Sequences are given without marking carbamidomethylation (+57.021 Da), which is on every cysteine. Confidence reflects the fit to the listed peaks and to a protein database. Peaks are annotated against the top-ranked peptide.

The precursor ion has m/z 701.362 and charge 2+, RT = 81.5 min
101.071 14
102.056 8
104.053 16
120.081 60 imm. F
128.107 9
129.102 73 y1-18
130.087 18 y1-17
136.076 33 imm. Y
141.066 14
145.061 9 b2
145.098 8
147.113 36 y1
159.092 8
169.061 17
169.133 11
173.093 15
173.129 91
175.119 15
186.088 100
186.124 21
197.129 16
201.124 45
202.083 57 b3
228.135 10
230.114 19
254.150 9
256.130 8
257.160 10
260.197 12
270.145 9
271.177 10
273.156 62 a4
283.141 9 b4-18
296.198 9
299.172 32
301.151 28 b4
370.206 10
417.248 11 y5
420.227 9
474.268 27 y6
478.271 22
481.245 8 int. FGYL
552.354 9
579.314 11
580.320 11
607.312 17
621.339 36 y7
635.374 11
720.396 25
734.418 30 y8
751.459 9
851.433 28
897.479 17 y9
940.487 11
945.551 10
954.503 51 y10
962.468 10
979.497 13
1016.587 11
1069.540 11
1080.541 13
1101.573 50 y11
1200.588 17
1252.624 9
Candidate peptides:
1. SGGVFGYLFGGGGVK	0.99
Modifications: none
Theoretical neutral mass: 1400.7089 Da
Explained intensity: 43%
Cleavages seen: 10 of 14
Neutral mass: 1400.709 Da
Likely co-fragmented peptide: ANIAGKPVVTATQMLESMIK (3+), giving b2 186.088, y2 260.197, b3 299.172, b4 370.206, y4 478.271, y5 607.312, y6 720.396, y7 851.433, y8 979.497, y9 1080.541, y11 1252.624

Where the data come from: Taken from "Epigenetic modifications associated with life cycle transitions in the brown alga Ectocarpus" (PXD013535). The sample was obtained from Ectocarpus siliculosus. Experimental condition: strain: Ec32; material: histones from isolated nuclei; extract: acid-extracted histones, SDS-PAGE gel band, protease digest. Proteolysis: trypsin. The fragmentation method was HCD, and the measurements were made on Q Exactive HF-X.